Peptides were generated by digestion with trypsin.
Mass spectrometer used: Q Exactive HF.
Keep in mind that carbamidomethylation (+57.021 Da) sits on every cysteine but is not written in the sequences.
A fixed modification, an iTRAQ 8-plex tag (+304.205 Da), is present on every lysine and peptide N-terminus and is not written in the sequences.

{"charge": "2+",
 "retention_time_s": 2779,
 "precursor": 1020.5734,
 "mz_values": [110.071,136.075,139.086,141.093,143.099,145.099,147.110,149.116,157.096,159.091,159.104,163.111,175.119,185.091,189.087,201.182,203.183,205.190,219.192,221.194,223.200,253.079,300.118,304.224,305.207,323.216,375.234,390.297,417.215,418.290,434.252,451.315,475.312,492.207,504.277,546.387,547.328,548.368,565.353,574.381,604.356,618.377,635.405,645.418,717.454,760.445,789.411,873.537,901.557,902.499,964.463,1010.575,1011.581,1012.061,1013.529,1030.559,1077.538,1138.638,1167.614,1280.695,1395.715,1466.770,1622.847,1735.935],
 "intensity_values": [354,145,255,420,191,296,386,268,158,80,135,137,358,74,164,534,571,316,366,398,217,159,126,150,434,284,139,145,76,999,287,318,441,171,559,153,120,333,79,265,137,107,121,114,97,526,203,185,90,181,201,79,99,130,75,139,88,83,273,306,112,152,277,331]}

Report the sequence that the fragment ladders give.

Given a precursor m/z of 1020.5734 and a charge of 2+, the neutral mass equals 2039.132 Da.

y ions read from the C-terminal end; the starting point is water plus a proton (19.018):
y1 175.119: +156.101 = R
y3 375.234: +200.115 = a mass that would fit L/I + S, or T + V
y4 504.277: +129.043 = E
y 789.411: +285.134 = a mass that would fit E + R, or V + W
y 902.499: +113.088 = L/I
y 1030.559: +128.060 = Q
y 1167.614: +137.055 = H
y 1280.695: +113.081 = L/I
y 1395.715: +115.020 = D
y 1466.770: +71.055 = A
y 1622.847: +156.077 = a mass that would fit G + V
Between the last y ion and the whole peptide (MH+): 417.29 = L/I with the terminal +304.21

b series, N-terminal end first, starting from the mass of a proton (1.007):
b1 418.290: +417.283 = L/I with the terminal +304.21
b2 475.312: +57.022 = G
b3 574.381: +99.069 = V
b4 645.418: +71.037 = A
b5 760.445: +115.027 = D
b6 873.537: +113.092 = L/I
b8 1138.638: +265.101 = a mass that would fit H + Q

That gives LGVADLHQL(285.134 Da)E(200.115 Da)R; these steps do not settle the rest. L is written for L/I.

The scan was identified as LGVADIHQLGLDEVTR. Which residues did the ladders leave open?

Gap 285.134 -> GLD (285.132)
Gap 200.115 -> VT (200.116)
Calculated mass 2039.132 Da; observed 2039.132 Da.

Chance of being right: 99%
Peak labels: y1 175.119 | y3 375.234 | y4 504.277 | y7 789.411 | y8 902.499 | y9 1030.559 | y10 1167.614 | y11 1280.695 | y12 1395.715 | y13 1466.770 | y15 1622.847 | b1 418.290 | b2 475.312 | b3 574.381 | b4 645.418 | b5 760.445 | b6 873.537 | b7 1010.575 | b8 1138.638 | y9-17 1013.529 | a1 390.297 | a3 546.387 | parent-18^2 1011.581 | parent-17^2 1012.061 | int. GV 157.096 | immonium H 110.071